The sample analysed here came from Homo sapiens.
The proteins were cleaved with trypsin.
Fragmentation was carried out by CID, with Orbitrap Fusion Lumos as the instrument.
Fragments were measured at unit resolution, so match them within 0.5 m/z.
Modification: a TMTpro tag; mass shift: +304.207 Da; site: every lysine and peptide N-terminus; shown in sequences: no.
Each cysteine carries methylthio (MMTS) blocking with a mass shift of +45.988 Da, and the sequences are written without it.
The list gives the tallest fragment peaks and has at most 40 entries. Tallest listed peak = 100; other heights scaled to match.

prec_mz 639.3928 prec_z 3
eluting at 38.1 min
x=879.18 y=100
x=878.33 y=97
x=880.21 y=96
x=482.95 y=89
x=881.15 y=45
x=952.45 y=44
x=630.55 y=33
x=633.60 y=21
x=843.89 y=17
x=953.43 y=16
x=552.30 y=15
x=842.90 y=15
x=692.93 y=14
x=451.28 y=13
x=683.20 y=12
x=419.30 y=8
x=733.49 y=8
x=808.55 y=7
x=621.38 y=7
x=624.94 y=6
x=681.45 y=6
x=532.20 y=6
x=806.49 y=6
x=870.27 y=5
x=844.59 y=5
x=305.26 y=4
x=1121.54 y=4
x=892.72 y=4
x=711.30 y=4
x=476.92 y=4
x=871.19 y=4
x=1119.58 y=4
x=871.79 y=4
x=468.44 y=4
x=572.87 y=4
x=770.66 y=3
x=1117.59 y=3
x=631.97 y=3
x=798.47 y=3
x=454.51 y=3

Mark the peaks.
482.95 b3++, 952.45 y6, 633.60 parent-H2O+++, 953.43 y6 iso1, 552.30 y2, 692.93 y7++, 451.28 y1, 683.20 b7++, 419.30 b1, 733.49 b8++, 681.45 y3, 532.20 b2, 476.92 y6++

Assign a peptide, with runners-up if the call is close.
NLKPSSETK
Reliability: near certain

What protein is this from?
WASH complex subunit 2A (WASHC2A, Q641Q2), residues 524 to 532 (other genes whose proteins hold it: 1).

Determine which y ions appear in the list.
y1, y2, y3, y6 and y7.